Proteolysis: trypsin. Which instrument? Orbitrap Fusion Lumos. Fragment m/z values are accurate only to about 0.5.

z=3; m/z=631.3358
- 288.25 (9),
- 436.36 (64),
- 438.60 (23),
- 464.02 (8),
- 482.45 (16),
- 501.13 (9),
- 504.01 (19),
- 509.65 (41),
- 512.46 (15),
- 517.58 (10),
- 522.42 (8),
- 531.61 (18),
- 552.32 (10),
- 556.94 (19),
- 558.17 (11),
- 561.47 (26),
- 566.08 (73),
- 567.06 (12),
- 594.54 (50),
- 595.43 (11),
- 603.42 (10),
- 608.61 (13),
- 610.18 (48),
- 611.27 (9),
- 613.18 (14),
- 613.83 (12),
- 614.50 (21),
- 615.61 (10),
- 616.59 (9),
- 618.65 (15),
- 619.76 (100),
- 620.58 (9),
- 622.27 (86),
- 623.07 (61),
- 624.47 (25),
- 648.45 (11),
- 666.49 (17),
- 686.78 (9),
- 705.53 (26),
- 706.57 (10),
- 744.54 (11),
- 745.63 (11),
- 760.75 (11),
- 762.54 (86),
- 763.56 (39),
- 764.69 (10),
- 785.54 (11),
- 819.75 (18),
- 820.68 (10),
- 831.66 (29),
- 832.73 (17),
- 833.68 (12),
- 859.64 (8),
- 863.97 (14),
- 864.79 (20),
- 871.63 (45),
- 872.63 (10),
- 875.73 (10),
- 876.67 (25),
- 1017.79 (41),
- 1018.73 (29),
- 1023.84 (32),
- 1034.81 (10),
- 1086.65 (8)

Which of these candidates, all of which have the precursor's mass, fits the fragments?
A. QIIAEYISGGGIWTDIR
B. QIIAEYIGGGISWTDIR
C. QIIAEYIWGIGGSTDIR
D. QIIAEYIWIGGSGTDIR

Answer: D, QIIAEYIWIGGSGTDIR. b and y ions matched: 4 for A, 4 for B, 9 for C and 11 for D.

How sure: confident
Peak assignments: 762.54: y8; 566.08: b9^2; 594.54: b10^2; 1017.79: b8; 509.65: b8^2; 763.56: y8+i; 831.66: b7; 1018.73: b8+i; 561.47: y5; 705.53: y7; 438.60: y9^2; 556.94: b9-H2O^2; 531.61: y10^2; 666.49: b12^2; 832.73: b7+i; 745.63: b14^2; 648.45: y6; 875.73: y9; 706.57: y7+i; 288.25: y2; 859.64: b16^2; 522.42: y10-H2O^2